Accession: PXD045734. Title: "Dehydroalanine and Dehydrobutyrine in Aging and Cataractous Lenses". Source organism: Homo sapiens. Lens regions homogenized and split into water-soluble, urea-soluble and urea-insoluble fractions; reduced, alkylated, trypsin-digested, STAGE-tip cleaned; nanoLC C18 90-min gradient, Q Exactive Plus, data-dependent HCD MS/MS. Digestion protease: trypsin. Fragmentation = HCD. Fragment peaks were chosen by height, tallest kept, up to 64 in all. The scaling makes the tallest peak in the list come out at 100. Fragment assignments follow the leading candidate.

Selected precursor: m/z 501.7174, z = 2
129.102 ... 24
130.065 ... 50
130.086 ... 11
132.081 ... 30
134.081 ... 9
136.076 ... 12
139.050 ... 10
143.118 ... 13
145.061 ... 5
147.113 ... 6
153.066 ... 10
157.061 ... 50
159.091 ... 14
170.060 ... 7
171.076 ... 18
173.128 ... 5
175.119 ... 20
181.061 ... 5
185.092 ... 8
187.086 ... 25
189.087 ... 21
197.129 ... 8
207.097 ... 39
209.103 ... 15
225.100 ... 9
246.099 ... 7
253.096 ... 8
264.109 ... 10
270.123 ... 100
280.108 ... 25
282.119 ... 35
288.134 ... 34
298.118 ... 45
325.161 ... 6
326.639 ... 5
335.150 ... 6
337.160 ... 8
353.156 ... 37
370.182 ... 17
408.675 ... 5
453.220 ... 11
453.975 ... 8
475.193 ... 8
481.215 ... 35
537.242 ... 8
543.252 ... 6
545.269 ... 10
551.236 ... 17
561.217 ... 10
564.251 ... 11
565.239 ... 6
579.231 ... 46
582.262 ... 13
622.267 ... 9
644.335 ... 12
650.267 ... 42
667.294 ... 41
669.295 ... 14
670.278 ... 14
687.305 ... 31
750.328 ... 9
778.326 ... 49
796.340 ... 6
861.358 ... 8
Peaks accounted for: y2 (207.097); y5 (543.252); y7 (687.305); b7 (796.340); y2-H2O (189.087); y7-H2O (669.295); y7-NH3 (670.278); b2-H2O (298.118); b5-H2O (579.231); b6-H2O (650.267); b7-H2O (778.326); a2 (288.134); int. GSH-H2O (264.109); int. GSH (282.119); int. HAQ (337.160); int. GSHA (353.156); imm W (159.091)
First choice: EWGSHAQTS (prob. 0.99)
Mass error: -0.0 ppm | Matched intensity: 38% | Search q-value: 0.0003 | Protein's organism: Homo sapiens | Peptide ends: one end was not made by the enzyme | Residues whose order the peaks leave open: E1-W2, G3-S4, H5-Q7, T8-S9